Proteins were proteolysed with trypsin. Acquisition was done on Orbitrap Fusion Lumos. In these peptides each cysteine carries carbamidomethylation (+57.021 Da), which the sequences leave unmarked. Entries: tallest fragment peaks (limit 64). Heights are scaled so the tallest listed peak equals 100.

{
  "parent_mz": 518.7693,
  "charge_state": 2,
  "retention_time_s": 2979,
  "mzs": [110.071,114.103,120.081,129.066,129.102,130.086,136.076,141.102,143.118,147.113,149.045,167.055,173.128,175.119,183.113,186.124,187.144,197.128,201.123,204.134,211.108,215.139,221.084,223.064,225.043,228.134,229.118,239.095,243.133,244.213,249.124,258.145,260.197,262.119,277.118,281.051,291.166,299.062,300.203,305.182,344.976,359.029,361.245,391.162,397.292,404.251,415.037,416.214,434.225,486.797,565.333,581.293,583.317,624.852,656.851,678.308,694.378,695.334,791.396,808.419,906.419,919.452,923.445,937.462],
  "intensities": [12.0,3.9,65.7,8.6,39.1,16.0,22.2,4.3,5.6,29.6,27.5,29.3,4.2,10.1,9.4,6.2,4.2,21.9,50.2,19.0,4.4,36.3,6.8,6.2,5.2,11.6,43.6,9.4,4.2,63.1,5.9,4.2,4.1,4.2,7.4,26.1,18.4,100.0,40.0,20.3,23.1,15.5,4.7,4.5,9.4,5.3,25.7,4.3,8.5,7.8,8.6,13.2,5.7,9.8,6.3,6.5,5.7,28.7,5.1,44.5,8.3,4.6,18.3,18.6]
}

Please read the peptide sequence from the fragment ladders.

The precursor at m/z 518.7693 with charge 2+ has a neutral mass of 1035.524 Da.

The y-ion series, read from the C-terminus, with a start of 19.018 (water plus a proton):
y1 147.113: +128.095 = K
y2 204.134: +57.021 = G
y3 305.182: +101.048 = T
y4 434.225: +129.043 = E
y5 581.293: +147.068 = F
y6 695.334: +114.041 = N
y7 808.419: +113.085 = L/I
y8 937.462: +129.043 = E
Whole peptide (MH+) minus the last y ion: 99.07 = V

The peptide matched here is VEINFETGK; its mass is calculated as 1035.524 Da. Note that the steps do not separate L from I.

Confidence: confident
Fragment ions:
m/z 120.08: immonium F
m/z 129.10: y1-H2O
m/z 130.09: y1-NH3
m/z 147.11: y1
m/z 186.12: y2-H2O
m/z 201.12: a2
m/z 204.13: y2
m/z 211.11: b2-H2O
m/z 229.12: b2
m/z 305.18: y3
m/z 391.16: int NFE
m/z 416.21: y4-H2O
m/z 434.23: y4
m/z 581.29: y5
m/z 678.31: y6-NH3
m/z 695.33: y6
m/z 791.40: y7-NH3
m/z 808.42: y7
m/z 919.45: y8-H2O
m/z 937.46: y8